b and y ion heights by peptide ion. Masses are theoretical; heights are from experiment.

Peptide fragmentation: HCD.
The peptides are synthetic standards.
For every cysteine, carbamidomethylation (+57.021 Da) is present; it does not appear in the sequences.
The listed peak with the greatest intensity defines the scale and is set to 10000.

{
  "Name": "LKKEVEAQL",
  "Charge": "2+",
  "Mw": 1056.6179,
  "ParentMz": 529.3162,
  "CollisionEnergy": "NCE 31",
  "ms2": [[132.102,6602,"y1"],[242.186,3501,"b2"],[260.160,3101,"y2"],[331.198,1300,"y3"],[364.221,1600,"b6^2"],[370.281,800,"b3"],[399.740,5698,"b7^2"],[463.769,7700,"b8^2"],[472.774,3401,"y8^2"],[499.324,2700,"b4"],[598.392,4399,"b5"],[727.435,6099,"b6"],[798.472,10000,"b7"],[816.446,6401,"y7"],[926.531,5498,"b8"],[944.541,2900,"y8"]]
}

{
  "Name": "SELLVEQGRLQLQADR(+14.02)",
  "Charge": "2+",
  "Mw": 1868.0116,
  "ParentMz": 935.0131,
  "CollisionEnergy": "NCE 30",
  "ms2": [[189.135,10000,"y1"],[217.082,2200,"b2"],[330.166,3999,"b3"],[443.250,2600,"b4"],[535.807,300,"y9^2"],[542.318,600,"b5"],[599.836,4500,"y10^2"],[616.341,400,"y5"],[671.361,400,"b6"],[770.434,400,"y13^2"],[826.976,3999,"y14^2"],[857.484,1100,"y7"],[1125.626,500,"b10"],[1366.769,500,"b12"],[1680.891,4299,"b15"]]
}

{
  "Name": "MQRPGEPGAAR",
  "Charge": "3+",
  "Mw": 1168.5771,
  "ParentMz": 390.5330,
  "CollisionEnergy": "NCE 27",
  "ms2": [[175.119,900,"y1"],[208.607,200,"b3^2"],[236.137,10000,"y5^2"],[246.156,400,"y2"],[260.106,600,"b2"],[285.644,300,"b5^2"],[317.193,900,"y3"],[350.166,1400,"b6^2"],[374.215,5898,"y4"],[377.696,300,"y8^2"],[416.207,1000,"b3"],[427.203,100,"b8^2"],[455.746,4199,"y9^2"],[471.267,8198,"y5"],[519.776,9902,"y10^2"],[570.282,900,"b5"],[657.331,200,"y7"],[699.324,3899,"b6"],[754.384,600,"y8"]]
}

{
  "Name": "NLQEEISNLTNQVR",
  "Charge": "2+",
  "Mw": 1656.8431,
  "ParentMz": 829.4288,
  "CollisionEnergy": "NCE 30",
  "ms2": [[175.119,1400,"y1"],[228.134,2200,"b2"],[274.187,800,"y2"],[356.193,2500,"b3"],[402.246,800,"y3"],[485.235,1300,"b4"],[516.289,1600,"y4"],[614.278,1500,"b5"],[617.337,3301,"y5"],[715.865,200,"y12^2"],[727.362,500,"b6"],[730.421,1500,"y6"],[844.464,2900,"y7"],[931.496,10000,"y8"],[1041.521,200,"b9"],[1044.580,5200,"y9"],[1173.622,3999,"y10"],[1302.665,4900,"y11"],[1430.723,1801,"y12"]]
}

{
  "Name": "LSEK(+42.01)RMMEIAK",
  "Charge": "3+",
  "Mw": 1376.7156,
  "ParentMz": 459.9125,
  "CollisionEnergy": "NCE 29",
  "ms2": [[147.113,1200,"y1"],[201.123,700,"b2"],[218.150,1100,"y2"],[331.234,400,"y3"],[439.733,200,"y7^2"],[524.252,200,"b8^2"],[524.786,1200,"y8^2"],[580.794,200,"b9^2"],[589.307,2400,"y9^2"],[591.317,100,"y5"],[632.823,10000,"y10^2"],[1047.496,600,"b8"]]
}